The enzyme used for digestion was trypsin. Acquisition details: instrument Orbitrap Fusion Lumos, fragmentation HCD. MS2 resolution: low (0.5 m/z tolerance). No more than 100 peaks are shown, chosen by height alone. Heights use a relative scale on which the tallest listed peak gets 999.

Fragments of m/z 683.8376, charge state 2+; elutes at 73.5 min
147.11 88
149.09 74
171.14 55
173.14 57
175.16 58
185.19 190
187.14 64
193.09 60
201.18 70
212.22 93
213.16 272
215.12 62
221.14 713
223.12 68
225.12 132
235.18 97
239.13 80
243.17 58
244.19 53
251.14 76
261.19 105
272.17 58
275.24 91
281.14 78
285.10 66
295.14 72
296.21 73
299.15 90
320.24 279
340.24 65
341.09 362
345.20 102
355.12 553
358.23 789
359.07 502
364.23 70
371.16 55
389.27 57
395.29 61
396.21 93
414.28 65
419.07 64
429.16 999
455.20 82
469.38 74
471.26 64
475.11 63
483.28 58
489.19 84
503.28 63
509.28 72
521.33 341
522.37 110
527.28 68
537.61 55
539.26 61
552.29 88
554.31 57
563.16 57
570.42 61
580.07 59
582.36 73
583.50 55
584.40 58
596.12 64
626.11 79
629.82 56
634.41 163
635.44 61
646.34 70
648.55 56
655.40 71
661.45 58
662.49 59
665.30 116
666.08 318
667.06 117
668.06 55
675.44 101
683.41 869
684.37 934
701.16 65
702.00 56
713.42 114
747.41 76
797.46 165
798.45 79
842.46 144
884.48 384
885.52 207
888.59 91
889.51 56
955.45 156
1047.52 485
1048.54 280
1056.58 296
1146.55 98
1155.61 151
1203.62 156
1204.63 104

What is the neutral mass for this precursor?
The expression (m/z − 1.00728) × 2 evaluates to 1365.661 Da.

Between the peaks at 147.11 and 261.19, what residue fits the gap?
The gap equals 114.08 and corresponds to asparagine (N), which has a residue mass of 114.04.

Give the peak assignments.
147.11 = y1 | 261.19 = y2 | 358.23 = y3 | 521.33 = y4 | 634.41 = y5 | 797.46 = y6 | 884.48 = y7 | 1047.52 = y8 | 1146.55 = y9 | 1203.62 = y10 | 221.14 = b2 | 320.24 = b3 | 483.28 = b4 | 570.42 = b5 | 243.17 = y2-H2O | 340.24 = y3-H2O | 503.28 = y4-H2O | 552.29 = b5-H2O | 193.09 = a2 | 455.20 = a4 | 522.37 = y4 M+1 | 635.44 = y5 M+1 | 798.45 = y6 M+1 | 885.52 = y7 M+1 | 1048.54 = y8 M+1 | 1204.63 = y10 M+1

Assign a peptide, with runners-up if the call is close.
YGVYSYIYPNK 99%